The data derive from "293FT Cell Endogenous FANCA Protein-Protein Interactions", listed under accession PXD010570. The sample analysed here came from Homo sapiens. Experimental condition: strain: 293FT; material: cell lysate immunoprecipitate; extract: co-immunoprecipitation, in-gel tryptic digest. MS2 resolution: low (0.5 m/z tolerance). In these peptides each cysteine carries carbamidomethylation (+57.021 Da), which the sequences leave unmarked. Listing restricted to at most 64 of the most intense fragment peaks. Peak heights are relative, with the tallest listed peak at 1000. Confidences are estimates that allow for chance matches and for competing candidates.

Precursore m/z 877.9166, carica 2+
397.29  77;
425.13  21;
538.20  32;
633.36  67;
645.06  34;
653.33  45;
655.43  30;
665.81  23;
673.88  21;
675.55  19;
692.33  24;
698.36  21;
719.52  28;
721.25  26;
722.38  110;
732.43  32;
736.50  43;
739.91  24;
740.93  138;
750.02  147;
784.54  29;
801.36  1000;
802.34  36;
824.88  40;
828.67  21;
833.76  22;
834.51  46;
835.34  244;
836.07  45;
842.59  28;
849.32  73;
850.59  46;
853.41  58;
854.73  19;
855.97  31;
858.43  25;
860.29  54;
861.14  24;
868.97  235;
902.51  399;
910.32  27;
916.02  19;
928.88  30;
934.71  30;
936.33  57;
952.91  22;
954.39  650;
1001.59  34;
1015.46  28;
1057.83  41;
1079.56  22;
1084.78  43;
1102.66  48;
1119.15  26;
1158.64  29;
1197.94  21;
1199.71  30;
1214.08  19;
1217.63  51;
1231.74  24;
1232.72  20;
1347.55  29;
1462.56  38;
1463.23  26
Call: (-17.03)-CIPALDSLTPANEDQK - very high, 99%
Calculated monoisotopic mass: 1753.8193 Da
Intensity explained: 71%
Precursor neutral mass: 1753.819 Da
Stretches of unproven order: C1-I2, P3-A4, P10-A11, N12-K16
Peak assignments: y5 633.36, y7 801.36, y8 902.51, y9 1015.46, y10 1102.66, y11 1217.63, y14++ 750.02, b4 425.13, b5 538.20, b6 653.33, b8 853.41, b9 954.39, y14-H2O++ 740.93, b7-H2O 722.38, b8-H2O 835.34, a4 397.29, precursor-H2O++ 868.97, y7 isotope 802.34